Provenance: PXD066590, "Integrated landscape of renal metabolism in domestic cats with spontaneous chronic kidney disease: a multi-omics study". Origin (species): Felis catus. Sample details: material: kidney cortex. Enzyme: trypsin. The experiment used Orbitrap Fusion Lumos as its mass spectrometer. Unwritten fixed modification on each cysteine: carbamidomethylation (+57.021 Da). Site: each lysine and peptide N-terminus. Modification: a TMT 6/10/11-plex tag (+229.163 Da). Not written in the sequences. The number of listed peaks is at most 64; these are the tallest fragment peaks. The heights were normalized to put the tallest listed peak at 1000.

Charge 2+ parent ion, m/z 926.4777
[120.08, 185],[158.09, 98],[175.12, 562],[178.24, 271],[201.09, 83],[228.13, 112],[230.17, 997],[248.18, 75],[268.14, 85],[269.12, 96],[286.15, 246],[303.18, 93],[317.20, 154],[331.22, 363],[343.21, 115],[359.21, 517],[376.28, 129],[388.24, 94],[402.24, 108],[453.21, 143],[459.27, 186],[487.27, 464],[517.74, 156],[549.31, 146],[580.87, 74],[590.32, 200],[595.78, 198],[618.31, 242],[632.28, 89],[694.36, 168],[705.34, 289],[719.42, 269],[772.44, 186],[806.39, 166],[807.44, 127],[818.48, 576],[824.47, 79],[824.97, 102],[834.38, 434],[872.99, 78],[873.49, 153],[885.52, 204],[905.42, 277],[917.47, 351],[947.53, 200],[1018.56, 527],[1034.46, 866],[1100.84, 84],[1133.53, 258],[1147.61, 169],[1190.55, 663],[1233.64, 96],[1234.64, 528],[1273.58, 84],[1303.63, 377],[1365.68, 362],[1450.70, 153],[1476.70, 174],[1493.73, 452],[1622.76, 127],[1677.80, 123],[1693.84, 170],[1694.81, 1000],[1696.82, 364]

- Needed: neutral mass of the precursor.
  Using (m/z − 1.00728) × 2, the mass is 1850.941 Da.

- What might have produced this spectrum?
  EQMSEAEVGIFVQR (99%)

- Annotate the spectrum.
  cleaved tag (230.17), b_7 (1034.46), b_9 (1190.55), y_7 (818.48), y_1 (175.12), y_11 (1234.64), y_9 (1018.56), b_1 (359.21), b_2 (487.27), y_13 (1493.73), b_5 (834.38), b_10 (1303.63), a_1 (331.22), y_12 (1365.68), precursor-H2O(2+) (917.47), b_4 (705.34), b_6 (905.42), y_6 (719.42), b_8 (1133.53), y_2-NH3 (286.15), b_3 (618.31), a_3 (590.32), y_8 (947.53), a_2 (459.27), immonium F (120.08), y_13-NH3 (1476.70), y_10 (1147.61), a_5 (806.39), b_11 (1450.70), y_4 (549.31), internal-VQ (228.13), y_3 (402.24), y_1-NH3 (158.09), y_2 (303.18), internal-EA (201.09)

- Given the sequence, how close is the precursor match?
  theoretical_mz=926.4772; error=+0.5 ppm.

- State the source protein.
  Enoyl-CoA hydratase domain containing 2 (ECHDC2, A0ABI7ZC36), residues 104 to 117.

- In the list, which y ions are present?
  y1, y2, y3, y4, y6, y7, y8, y9, y10, y11, y12 and y13.